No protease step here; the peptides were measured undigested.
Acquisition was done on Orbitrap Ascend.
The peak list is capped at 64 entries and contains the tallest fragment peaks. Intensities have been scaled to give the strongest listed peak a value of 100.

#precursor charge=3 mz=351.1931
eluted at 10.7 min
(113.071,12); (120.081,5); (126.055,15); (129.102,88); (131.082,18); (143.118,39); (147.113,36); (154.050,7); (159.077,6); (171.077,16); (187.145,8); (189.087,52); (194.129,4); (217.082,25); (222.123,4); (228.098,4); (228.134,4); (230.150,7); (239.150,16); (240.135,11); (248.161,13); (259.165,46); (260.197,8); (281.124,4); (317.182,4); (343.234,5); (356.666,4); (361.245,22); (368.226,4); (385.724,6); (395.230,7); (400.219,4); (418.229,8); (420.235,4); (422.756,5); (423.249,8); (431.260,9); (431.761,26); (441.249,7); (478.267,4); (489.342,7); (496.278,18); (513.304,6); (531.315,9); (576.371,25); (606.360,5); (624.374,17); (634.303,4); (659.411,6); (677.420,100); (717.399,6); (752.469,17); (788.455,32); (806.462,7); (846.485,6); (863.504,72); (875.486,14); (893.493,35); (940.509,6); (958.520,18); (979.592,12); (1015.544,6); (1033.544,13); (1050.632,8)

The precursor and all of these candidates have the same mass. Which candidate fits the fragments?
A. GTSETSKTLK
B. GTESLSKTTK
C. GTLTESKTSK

A, namely GTSETSKTLK.

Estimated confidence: 99%
Marked peaks:
ion	m/z
y_1-H2O	129.102
a_2	131.082
y_1	147.113
b_2	159.077
b_3-H2O	228.098
y_2	260.197
internal TSK	317.182
y_3-H2O	343.234
y_3	361.245
internal TSKT	418.229
y_4	489.342
y_5	576.371
y_6-H2O	659.411
y_6	677.420
y_7-H2O	788.455
y_7	806.462
y_8-H2O	875.486
y_8	893.493